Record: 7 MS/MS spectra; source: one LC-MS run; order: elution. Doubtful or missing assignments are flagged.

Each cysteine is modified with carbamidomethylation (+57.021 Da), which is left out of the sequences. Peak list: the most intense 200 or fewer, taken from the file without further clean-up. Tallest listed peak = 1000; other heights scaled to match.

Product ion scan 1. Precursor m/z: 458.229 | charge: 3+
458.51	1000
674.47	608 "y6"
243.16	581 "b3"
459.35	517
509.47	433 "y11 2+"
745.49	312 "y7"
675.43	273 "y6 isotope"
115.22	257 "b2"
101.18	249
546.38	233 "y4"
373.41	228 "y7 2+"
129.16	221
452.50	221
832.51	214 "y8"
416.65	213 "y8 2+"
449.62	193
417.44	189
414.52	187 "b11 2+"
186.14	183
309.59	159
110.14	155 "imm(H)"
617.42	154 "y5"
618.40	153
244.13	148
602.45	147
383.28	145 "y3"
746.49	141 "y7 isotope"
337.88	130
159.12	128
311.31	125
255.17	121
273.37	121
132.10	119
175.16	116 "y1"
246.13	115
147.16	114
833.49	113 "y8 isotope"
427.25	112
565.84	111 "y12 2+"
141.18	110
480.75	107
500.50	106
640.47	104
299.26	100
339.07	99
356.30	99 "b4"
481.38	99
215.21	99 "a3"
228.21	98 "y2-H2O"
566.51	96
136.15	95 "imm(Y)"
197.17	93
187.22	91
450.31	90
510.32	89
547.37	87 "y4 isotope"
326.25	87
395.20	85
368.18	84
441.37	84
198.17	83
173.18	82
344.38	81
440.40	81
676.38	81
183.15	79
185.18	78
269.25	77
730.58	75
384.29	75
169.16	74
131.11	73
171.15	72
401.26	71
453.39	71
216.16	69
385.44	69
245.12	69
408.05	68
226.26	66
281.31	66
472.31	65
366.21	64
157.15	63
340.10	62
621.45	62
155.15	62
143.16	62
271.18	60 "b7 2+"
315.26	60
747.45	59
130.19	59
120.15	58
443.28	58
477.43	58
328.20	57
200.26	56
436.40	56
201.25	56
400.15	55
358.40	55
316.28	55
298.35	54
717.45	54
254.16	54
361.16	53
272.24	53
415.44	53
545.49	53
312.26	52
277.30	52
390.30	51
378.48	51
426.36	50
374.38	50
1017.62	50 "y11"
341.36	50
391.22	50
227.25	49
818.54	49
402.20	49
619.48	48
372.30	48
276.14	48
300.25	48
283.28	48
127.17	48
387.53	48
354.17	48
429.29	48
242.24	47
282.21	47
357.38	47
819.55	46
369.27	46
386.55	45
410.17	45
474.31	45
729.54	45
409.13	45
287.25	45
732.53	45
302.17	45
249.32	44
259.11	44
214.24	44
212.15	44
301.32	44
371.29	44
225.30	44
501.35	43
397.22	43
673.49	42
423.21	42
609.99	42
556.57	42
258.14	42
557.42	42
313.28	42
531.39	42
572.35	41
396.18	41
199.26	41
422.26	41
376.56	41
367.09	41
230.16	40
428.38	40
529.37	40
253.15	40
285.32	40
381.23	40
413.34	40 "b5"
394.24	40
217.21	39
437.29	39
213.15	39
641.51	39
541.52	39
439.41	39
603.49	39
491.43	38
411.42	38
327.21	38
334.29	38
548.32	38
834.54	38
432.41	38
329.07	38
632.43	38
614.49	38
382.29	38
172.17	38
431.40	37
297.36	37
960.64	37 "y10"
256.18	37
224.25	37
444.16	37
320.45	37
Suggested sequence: GGQLGGASAGAYHAR
Reliability: 99%
Modifications: none
Calculated mass: 1371.6644 Da
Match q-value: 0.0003

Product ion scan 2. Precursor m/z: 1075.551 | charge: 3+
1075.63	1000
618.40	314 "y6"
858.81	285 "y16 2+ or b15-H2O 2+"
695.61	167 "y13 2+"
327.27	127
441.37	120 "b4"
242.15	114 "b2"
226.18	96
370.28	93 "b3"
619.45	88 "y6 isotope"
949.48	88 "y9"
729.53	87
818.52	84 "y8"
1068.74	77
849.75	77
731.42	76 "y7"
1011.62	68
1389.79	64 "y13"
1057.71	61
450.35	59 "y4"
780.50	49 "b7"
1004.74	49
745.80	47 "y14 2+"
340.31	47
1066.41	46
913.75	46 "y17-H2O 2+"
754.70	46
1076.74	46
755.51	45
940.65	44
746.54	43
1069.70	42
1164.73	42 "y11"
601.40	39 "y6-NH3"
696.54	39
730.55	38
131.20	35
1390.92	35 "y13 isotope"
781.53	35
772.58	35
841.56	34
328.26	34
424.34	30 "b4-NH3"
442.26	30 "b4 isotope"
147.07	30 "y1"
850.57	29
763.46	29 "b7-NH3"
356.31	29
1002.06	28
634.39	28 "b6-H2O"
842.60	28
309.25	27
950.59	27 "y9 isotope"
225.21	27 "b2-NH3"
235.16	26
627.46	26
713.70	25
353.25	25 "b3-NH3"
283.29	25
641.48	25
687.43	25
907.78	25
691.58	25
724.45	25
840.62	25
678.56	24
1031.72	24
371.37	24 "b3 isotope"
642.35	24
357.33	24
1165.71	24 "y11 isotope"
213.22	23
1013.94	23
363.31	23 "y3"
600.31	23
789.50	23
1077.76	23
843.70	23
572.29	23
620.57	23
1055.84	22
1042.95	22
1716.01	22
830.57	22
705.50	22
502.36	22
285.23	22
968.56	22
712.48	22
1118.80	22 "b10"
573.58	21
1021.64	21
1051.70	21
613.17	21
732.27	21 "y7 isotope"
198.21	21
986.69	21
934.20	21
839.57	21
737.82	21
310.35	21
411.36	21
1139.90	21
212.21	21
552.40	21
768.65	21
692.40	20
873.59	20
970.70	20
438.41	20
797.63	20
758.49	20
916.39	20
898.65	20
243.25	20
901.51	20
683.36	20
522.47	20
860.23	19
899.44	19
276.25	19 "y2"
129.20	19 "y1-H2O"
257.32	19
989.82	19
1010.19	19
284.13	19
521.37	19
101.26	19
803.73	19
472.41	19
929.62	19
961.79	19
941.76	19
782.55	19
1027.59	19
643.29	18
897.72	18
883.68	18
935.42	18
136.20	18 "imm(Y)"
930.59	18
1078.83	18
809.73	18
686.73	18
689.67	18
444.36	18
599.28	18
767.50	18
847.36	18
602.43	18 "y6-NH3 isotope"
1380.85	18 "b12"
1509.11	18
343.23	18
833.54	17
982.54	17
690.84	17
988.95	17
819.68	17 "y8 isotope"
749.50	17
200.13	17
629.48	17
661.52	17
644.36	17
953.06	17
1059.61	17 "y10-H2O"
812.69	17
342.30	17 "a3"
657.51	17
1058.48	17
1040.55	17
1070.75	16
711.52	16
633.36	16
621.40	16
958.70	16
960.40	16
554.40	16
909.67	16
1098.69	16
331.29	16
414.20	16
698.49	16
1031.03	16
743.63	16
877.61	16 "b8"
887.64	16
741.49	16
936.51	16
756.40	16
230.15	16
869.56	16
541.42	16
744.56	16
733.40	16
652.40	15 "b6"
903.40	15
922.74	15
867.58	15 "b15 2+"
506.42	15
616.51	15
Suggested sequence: LQQAPNQPKIYVQPQTPQSQMSLPASSEK with an M+1 precursor
Reliability: 30%
Lower-ranked matches: LQQAPNQPKIYVQ(+0.98)PQTPQSQMSLPASSEK [30%]; LQQAPNQPKIYVQPQ(+0.98)TPQSQMSLPASSEK [20%]; anything else [20%]

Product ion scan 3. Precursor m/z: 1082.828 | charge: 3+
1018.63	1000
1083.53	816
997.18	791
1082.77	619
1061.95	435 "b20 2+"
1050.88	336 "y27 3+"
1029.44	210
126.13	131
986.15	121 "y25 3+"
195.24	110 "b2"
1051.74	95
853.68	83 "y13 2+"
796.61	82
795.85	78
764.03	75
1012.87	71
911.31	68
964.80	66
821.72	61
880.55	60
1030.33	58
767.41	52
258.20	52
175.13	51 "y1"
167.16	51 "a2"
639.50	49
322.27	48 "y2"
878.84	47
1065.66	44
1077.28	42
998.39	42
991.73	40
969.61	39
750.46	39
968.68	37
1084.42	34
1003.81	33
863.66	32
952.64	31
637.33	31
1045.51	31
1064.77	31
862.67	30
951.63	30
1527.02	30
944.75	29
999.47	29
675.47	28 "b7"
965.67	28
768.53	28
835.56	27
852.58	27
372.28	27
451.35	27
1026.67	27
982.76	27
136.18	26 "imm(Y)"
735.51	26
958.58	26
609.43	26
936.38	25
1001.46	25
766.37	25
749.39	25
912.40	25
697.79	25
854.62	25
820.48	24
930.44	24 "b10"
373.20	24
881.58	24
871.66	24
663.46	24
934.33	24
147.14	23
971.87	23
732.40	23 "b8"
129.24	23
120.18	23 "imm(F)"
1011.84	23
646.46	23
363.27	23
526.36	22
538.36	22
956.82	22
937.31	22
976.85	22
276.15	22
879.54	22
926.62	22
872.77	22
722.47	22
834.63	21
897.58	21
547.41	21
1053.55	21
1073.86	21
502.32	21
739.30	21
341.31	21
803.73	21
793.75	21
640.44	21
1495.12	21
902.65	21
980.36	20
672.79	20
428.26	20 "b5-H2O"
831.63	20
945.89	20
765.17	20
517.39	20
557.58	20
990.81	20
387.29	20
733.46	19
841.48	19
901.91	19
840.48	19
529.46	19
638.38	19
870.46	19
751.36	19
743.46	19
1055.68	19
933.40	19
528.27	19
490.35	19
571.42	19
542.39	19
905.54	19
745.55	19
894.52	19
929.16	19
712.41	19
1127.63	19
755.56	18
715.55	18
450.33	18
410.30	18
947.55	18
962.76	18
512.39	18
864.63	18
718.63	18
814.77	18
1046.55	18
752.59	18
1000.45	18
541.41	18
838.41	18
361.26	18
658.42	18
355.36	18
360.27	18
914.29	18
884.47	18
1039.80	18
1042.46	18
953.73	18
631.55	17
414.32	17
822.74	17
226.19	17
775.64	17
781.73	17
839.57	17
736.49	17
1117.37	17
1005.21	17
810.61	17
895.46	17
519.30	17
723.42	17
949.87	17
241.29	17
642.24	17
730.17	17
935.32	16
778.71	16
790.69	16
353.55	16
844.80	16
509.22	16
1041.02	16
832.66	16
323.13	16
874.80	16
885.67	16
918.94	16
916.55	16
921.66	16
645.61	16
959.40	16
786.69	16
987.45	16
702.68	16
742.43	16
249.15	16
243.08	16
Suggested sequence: PPPPGTQGVVYFADDDNTYSRELFEEM(+15.99)R
Reliability: 90%
Modifications: oxidation on M27
Calculated mass: 3245.4612 Da
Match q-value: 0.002

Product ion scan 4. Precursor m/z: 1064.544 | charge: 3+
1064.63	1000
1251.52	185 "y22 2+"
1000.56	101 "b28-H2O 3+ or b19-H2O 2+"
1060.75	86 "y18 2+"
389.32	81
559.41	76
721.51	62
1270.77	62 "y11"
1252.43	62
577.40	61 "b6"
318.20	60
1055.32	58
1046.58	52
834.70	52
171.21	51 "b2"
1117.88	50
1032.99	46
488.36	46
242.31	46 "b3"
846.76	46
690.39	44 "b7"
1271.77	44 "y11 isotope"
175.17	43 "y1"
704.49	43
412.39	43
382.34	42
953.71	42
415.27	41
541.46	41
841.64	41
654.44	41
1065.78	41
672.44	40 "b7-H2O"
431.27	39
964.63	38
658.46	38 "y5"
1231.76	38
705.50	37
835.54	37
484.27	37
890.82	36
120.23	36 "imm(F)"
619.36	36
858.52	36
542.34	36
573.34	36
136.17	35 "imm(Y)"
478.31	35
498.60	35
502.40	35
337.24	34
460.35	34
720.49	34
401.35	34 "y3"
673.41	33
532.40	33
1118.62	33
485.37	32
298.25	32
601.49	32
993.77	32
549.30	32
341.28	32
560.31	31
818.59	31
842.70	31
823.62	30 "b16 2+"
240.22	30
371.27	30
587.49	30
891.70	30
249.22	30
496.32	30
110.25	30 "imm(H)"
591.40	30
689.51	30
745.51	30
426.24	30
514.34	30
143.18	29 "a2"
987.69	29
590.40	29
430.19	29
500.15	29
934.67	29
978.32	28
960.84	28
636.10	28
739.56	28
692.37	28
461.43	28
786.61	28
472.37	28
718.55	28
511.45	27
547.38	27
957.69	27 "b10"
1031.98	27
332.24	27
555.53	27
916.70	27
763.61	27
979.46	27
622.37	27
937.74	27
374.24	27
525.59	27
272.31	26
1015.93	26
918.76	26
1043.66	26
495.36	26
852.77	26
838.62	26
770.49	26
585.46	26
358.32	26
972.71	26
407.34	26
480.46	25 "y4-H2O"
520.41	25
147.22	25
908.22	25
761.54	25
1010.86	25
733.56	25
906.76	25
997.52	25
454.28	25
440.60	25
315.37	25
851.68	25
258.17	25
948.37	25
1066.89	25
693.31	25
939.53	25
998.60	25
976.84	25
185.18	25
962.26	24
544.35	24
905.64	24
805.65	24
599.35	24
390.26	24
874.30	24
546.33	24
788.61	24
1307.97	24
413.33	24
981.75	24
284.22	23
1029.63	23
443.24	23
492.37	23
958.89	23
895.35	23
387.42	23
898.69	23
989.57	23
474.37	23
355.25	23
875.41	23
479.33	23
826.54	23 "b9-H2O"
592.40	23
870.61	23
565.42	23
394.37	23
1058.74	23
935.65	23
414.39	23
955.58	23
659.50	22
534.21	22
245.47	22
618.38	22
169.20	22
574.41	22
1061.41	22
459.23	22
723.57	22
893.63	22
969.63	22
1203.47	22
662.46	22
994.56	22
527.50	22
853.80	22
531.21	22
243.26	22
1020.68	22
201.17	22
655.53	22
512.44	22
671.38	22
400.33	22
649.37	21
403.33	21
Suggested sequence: AVASTFIPGLN(+0.98)PQNPHYIPGYTGHCPLLR
Reliability: 35%
Lower-ranked matches: AVASTFIPGLNPQ(+0.98)NPHYIPGYTGHCPLLR [30%]; AVASTFIPGLNPQN(+0.98)PHYIPGYTGHCPLLR [30%]
Localization is not certain.

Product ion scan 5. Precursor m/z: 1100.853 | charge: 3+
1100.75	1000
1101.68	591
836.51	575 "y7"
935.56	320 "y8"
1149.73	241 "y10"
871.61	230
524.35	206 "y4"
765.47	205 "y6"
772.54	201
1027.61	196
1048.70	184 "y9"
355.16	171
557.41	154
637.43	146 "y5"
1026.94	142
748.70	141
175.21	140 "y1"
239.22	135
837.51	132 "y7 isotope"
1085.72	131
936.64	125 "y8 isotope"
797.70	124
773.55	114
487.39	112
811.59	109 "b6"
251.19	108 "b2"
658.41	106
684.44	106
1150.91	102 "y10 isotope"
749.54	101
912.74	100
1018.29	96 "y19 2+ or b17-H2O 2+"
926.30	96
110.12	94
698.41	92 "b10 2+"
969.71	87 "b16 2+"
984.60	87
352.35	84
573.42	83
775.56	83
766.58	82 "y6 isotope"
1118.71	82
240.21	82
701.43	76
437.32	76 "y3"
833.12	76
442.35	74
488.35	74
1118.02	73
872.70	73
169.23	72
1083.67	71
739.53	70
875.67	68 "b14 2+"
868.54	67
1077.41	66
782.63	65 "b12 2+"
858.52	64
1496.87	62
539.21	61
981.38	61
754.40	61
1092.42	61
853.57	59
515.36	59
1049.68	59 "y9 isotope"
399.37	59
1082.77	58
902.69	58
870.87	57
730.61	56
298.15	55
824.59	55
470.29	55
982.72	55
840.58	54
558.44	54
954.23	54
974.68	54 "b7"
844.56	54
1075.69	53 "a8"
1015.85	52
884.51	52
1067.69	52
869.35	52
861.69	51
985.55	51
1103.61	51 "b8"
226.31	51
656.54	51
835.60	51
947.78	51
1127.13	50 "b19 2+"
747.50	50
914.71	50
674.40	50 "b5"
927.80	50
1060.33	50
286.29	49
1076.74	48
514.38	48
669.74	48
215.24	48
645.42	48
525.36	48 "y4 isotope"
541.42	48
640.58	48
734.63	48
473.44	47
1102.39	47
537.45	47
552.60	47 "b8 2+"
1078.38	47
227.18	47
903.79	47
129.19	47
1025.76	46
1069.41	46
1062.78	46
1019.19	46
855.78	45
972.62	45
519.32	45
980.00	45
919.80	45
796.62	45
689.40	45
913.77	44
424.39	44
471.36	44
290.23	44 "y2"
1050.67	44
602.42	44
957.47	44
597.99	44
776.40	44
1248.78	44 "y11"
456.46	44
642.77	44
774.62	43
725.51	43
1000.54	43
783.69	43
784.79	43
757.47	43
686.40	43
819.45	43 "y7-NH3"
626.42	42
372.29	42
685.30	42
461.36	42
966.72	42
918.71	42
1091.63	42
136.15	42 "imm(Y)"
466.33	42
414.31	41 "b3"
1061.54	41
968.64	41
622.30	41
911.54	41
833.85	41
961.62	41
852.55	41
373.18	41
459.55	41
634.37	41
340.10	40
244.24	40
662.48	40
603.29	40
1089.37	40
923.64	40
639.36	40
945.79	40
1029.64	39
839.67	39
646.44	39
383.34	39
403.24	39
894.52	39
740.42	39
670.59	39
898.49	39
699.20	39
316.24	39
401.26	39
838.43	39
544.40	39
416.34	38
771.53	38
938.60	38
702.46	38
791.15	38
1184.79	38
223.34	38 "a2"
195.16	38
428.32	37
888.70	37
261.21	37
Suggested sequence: HLYFLHYEYEPAADSTDVTLVAQLSM(+15.99)DR
Reliability: 99%
Modifications: oxidation on M26
Calculated mass: 3299.5445 Da
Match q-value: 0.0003

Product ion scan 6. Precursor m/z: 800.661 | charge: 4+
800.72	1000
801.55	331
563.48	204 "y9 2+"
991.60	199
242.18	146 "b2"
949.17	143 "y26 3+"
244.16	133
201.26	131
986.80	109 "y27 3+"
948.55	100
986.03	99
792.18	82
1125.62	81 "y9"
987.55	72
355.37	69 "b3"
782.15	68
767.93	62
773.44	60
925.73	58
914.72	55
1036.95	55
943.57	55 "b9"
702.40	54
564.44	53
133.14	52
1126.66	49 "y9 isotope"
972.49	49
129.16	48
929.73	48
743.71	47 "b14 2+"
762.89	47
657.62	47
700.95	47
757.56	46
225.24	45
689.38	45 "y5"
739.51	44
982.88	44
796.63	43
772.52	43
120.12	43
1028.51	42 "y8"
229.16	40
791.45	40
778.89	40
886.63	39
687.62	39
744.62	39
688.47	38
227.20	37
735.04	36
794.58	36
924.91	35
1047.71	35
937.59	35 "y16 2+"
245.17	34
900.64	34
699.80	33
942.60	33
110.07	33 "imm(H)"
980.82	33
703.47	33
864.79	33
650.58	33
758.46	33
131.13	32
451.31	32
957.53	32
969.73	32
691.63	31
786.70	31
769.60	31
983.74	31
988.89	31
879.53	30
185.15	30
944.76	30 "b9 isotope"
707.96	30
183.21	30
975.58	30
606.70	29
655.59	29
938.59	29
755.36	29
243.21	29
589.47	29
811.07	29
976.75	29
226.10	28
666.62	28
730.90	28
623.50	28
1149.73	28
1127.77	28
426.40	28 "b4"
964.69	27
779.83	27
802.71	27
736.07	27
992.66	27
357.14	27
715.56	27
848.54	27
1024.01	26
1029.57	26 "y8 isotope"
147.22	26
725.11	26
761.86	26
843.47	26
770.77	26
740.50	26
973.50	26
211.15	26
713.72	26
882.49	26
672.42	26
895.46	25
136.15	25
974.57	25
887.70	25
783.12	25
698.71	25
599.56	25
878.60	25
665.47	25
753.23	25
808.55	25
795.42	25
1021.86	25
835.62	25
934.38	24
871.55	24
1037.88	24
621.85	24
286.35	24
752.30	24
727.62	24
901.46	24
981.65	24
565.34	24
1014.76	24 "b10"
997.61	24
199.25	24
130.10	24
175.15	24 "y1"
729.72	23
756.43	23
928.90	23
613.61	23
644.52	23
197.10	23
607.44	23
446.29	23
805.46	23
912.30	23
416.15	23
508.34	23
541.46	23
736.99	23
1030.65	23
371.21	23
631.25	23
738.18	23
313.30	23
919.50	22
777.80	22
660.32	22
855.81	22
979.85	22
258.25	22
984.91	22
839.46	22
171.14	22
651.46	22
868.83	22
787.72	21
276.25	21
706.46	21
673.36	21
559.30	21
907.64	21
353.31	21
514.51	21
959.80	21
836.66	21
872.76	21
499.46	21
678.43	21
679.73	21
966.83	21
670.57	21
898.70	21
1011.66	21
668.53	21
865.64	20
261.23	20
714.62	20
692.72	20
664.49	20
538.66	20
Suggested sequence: IQLAPAVHLALPTCSLLTSSPPLEGCCHR with an M+1 precursor
Reliability: 99%
Modifications: only the fixed ones
Calculated mass: 3197.6148 Da
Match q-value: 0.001

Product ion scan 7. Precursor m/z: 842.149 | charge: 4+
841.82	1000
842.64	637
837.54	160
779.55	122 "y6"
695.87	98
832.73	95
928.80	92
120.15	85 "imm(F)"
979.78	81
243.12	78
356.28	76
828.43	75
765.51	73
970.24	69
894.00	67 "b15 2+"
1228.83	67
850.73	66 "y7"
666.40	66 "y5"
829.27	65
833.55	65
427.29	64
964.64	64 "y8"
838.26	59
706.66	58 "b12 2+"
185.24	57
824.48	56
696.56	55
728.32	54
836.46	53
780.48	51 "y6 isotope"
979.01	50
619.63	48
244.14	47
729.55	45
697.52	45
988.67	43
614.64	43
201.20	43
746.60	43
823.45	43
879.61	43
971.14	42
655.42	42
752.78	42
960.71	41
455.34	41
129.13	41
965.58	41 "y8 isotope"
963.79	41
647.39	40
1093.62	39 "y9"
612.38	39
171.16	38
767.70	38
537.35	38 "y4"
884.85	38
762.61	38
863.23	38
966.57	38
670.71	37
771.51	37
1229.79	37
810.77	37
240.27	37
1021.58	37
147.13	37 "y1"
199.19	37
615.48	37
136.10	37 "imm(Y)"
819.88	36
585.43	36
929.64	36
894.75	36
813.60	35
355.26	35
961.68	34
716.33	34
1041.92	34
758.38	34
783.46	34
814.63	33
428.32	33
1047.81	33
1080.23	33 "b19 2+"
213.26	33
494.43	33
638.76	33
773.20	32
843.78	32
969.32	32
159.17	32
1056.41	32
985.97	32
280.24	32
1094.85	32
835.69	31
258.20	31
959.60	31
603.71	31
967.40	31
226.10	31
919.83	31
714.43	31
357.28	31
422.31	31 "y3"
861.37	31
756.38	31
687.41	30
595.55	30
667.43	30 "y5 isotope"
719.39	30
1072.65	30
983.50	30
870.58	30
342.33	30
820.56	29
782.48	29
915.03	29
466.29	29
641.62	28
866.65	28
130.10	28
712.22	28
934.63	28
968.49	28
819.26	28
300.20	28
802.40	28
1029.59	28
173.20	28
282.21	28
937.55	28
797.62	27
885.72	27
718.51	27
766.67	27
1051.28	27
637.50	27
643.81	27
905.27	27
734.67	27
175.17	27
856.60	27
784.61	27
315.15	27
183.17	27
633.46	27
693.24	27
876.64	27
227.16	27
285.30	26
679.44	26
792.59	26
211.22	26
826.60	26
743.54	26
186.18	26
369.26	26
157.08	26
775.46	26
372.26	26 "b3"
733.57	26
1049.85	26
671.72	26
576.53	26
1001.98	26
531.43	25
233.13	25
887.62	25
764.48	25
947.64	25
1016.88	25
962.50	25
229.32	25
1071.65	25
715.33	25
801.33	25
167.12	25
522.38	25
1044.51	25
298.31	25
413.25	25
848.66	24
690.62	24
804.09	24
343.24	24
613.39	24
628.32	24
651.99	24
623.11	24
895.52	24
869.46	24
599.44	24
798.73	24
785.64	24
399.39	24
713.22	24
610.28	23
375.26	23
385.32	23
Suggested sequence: ENQYFHVHGGIEFDISTPSIENALEDFQK with an M+1 precursor
Reliability: 45%
Lower-ranked matches: ENQ(+0.98)YFHVHGGIEFDISTPSIENALEDFQK [40%]; anything else [15%]
The 1 Da shift has two readings: isotope or deamidation.

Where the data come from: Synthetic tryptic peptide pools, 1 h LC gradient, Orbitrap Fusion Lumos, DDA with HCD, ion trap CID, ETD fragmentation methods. Acquired with HCD fragmentation. Expect fragment mass errors of up to 0.5 m/z. Sample: chemically synthesised peptides.